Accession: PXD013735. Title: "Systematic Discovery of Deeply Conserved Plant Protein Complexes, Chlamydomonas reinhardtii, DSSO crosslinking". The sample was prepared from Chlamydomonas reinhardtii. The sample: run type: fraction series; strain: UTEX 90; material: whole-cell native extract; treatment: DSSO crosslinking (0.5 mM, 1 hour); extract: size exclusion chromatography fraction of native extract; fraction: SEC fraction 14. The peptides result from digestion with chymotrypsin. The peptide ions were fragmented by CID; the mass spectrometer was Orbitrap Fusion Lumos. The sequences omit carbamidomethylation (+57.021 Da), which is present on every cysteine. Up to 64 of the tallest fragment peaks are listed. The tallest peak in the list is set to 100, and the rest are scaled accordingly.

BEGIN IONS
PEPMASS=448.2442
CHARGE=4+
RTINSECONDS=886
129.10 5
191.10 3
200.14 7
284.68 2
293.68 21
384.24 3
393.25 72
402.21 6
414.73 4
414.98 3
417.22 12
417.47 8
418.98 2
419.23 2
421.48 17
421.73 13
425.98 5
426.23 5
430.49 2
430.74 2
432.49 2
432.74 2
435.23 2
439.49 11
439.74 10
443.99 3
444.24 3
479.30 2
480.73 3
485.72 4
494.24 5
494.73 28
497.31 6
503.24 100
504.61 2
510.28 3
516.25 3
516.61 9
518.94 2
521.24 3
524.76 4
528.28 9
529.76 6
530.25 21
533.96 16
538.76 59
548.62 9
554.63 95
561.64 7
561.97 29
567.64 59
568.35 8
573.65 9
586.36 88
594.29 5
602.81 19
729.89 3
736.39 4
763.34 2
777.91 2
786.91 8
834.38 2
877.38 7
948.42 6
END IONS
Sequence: KNGFREGSEAKPKVATA
Match confidence: near certain
Formula: C77H128N24O25 | Theoretical neutral mass: 1788.9482 Da | Share of listed intensity explained: 74% | Backbone bonds with an ion: 8 of 16 | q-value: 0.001 | Neutral mass: 1788.948 Da | Residues the ladder does not order: G3-E9, P12-V14
Labelled peaks: y2 191.10, internal AK 200.14, y6-H2O^2 284.68, y6^2 293.68, y8-H2O^2 384.24, y8^2 393.25, b11^3 402.21, internal EAKP 426.23, precursor-NH3^4 443.99, precursor-NH3^4 iso1 444.24, b9-H2O^2 494.24, b9-NH3^2 494.73, internal PKVAT 497.31, b9^2 503.24, b14^3 510.28, y15^3 516.61, b10-H2O^2 529.76, b10-NH3^2 530.25, b15^3 533.96, b10^2 538.76, y16^3 554.63, b16^3 567.64, y6-H2O 568.35, y6 586.36, b11-NH3^2 594.29, b11^2 602.81